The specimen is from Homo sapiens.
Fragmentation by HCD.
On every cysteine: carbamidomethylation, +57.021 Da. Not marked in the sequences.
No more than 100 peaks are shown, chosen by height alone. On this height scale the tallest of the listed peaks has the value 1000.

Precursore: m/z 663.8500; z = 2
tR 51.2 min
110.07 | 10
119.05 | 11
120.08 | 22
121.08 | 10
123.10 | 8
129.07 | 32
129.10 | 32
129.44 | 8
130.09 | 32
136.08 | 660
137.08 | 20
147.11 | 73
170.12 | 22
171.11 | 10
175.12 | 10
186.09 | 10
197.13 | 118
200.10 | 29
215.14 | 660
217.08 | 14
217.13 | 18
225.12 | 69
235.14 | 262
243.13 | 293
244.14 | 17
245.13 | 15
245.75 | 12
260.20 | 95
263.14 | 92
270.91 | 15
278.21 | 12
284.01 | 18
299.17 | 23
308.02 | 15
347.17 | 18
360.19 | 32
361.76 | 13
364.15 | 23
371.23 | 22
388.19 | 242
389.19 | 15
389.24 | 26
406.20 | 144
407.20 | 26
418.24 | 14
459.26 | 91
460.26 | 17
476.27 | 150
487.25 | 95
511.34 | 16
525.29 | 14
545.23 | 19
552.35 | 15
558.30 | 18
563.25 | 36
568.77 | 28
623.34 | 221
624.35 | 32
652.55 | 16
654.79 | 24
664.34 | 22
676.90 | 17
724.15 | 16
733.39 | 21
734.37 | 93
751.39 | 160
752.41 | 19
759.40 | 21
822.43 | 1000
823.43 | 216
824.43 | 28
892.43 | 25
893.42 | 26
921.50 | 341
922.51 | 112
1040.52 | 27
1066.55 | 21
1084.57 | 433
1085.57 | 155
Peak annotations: 147.11 y1 | 260.20 y2 | 389.24 y3 | 476.27 y4 | 623.34 y5 | 751.39 y6 | 822.43 y7 | 921.50 y8 | 1084.57 y9 | 243.13 b2 | 406.20 b3 | 129.10 y1-18 | 130.09 y1-17 | 371.23 y3-18 | 733.39 y6-18 | 734.37 y6-17 | 1066.55 y9-18 | 225.12 b2-18 | 388.19 b3-18 | 487.25 b4-18 | 558.30 b5-18 | 215.14 a2 | 171.11 int. VA | 200.10 int. AQ | 217.08 int. SE | 235.14 int. YV-28 | 263.14 int. YV | 299.17 int. VAQ | 347.17 int. AQF | 364.15 int. FSE | 120.08 Imm-F | 136.08 Imm-Y | 137.08 Imm-Y isotope | 244.14 b2 isotope | 389.19 b3-18 isotope | 407.20 b3 isotope | 624.35 y5 isotope | 823.43 y7 isotope | 922.51 y8 isotope | 1085.57 y9 isotope
Top hit: EIYVAQFSEIK
Estimated probability: 0.99
Also possible: -
Bonds covered: 9 of 10; Source protein: Bridging integrator 2 (BIN2, Q9UBW5); Position in protein: 126-136; Organism: Homo sapiens; Precursor neutral mass: 1325.685 Da